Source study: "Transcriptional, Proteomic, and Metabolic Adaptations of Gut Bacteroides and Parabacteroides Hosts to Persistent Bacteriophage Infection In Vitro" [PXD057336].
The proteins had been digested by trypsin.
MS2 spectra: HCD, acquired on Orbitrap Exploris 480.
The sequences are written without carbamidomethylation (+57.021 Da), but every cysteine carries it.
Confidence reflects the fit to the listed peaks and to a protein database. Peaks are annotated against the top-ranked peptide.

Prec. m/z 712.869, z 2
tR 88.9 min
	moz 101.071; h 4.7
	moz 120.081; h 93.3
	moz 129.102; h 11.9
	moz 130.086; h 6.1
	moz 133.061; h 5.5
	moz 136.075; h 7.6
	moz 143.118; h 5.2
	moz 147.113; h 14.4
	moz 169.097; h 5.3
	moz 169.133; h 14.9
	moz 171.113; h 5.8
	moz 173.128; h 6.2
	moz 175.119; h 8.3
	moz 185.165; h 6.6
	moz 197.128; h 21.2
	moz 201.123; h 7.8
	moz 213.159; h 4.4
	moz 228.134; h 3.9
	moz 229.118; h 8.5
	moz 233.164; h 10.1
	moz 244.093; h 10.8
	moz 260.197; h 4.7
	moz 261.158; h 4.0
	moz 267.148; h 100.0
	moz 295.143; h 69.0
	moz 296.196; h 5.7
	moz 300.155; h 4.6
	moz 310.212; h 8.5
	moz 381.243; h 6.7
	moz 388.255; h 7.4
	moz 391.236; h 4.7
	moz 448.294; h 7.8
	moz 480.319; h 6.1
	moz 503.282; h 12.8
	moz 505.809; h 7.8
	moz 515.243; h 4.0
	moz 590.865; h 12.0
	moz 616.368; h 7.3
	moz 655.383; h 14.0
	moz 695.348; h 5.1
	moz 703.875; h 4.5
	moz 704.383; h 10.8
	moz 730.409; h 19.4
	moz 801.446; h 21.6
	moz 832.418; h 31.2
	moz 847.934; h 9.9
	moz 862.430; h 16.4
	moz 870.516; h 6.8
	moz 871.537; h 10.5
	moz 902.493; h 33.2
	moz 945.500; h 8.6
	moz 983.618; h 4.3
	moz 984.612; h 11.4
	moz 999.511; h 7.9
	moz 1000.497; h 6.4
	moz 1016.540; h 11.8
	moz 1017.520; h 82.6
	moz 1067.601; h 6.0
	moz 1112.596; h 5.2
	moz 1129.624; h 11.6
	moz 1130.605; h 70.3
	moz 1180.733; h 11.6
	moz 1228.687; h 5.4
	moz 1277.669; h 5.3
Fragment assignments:
ion	m/z
y1 +K	147.11
y2 +I	260.20
y3 +Q	388.26
y4 +D	503.28
y5 +L	616.37
y6 +N	730.41
y7 +A	801.45
y8 +T	902.49
y9 +D	1017.52
y10 +I	1130.61
y11 +F	1277.67
b2 +FF	295.14
y1-H2O	129.10
y1-NH3	130.09
y9-H2O	999.51
y9-NH3	1000.50
y10-H2O	1112.60
a2	267.15
precursor-H2O++	703.88
int(ID-CO)	201.12
int(NL)	228.13
int(ID)	229.12
int(FI-CO)	233.16
int(DQ)	244.09
int(FI)	261.16
imm(Q)	101.07
imm(F)	120.08
First choice: FFIDTANLDQIK
Confidence in the match: 90%
Modified residues: none | Theoretical neutral mass: 1423.7347 Da | Cleavages seen: 11 of 11 | Protein: Probable transaldolase (fsa, A0A414L840) | Location: 3-14 | Measured neutral mass: 1423.723 Da | Stretches of unproven order: none
Likely co-fragmented peptide: VPVLAIPENTPFK, 2+, precursor 712.91. Ions: b2 197.13, b3 296.20, y3 391.24, b5 480.32, y7 832.42, y8 945.50, y9 1016.54, y10 1129.62, y11 1228.69